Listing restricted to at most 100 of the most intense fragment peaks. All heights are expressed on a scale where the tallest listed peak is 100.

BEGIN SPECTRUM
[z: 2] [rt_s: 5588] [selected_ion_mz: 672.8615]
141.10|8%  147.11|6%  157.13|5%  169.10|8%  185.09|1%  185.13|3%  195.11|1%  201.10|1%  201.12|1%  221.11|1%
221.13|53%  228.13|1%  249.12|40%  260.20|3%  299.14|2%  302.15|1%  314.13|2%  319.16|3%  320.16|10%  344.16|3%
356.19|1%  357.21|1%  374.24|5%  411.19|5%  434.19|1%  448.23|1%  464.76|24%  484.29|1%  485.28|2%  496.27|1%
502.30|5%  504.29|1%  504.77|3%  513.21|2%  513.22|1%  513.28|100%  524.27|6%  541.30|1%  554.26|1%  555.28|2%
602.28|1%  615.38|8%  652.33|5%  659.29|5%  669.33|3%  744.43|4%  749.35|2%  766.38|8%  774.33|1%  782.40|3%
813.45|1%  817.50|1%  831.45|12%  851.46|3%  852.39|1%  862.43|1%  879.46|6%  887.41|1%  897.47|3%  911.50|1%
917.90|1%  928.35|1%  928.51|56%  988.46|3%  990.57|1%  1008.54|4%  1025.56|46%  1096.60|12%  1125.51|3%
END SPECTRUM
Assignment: TFAPPSEIQNLK
Certainty: very strong
Mods: none
Matched intensity: 85%
Organism: Bdellovibrio bacteriovorus
Interpreted peaks: int(AP-CO) at 141.10; y1 at 147.11; int(AP) at 169.10; int(PS) at 185.09; int(PP) at 195.11; a2 at 221.13; int(NL) at 228.13; b2 at 249.12; y2 at 260.20; b3-H2O at 302.15; int(PSE) at 314.13; b3 at 320.16; int(IQN) at 356.19; y3-NH3 at 357.21; y3 at 374.24; int(PPSE) at 411.19; y8^2+ at 464.76; y4-H2O at 484.29; y4-NH3 at 485.28; y4 at 502.30; y9-H2O^2+ at 504.29; y9-NH3^2+ at 504.77; y9^2+ at 513.28; int(PPSEI) at 524.27; int(PSEIQ) at 555.28; y5 at 615.38; int(PPSEIQ) at 652.33; y6 at 744.43; y7-H2O at 813.45; y7 at 831.45; y8 at 928.51; y9-NH3 at 1008.54; y9 at 1025.56; y10 at 1096.60

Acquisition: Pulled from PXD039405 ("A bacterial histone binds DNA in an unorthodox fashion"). The sample: organism: Bdellovibrio bacteriovorus; material: cells; extract: whole cell extract; method: Q Exactive, HCD, 120 min gradient. The protease used was trypsin. Fragmentation by HCD.